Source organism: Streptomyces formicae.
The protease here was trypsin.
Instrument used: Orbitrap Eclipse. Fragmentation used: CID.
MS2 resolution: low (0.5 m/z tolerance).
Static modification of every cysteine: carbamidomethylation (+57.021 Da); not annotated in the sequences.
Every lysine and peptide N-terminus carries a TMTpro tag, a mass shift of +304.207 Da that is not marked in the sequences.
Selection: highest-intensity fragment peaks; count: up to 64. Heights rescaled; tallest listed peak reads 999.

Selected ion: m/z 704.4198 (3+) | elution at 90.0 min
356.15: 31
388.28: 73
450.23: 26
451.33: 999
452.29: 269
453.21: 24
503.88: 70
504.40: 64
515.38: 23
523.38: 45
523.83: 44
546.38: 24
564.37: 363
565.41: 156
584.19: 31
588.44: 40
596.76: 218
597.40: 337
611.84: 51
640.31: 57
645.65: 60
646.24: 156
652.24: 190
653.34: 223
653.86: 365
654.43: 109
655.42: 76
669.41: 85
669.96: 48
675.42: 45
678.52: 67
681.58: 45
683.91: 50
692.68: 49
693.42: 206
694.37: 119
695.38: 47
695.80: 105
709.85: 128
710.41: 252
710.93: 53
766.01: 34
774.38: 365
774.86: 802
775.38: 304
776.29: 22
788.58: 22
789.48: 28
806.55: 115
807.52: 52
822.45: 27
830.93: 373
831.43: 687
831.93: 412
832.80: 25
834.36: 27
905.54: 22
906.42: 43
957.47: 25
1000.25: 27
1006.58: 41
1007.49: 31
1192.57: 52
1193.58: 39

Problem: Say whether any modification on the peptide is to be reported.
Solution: Modifications to report: none.

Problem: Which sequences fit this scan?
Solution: TVTVEATGELLELK, probability 0.99

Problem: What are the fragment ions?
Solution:
451.33	y1
774.86	b12^2
831.43	b13^2
653.86	b10^2
564.37	y2
452.29	y1+i
710.41	b11^2
596.76	b9^2
693.42	y3
565.41	y2+i
694.37	y3+i
806.55	y4
503.88	b7^2
1192.57	b9
807.52	y4+i
675.42	y3-H2O
1006.58	b7
1193.58	b9+i
1007.49	b7+i
789.48	y4-NH3
834.36	b5
546.38	y2-H2O
905.54	b6
788.58	y4-H2O

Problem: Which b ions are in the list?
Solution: b5, b6, b7, b9, b10, b11, b12 and b13.

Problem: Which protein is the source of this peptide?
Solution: Circadian input-output histidine kinase CikA (KY5_2675, A0A291Q895), residues 263 to 276.

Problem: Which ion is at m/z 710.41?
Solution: Peak at m/z 710.41, assigned b11^2: the first 11 residues (TVTVEATGELL), charge 2+.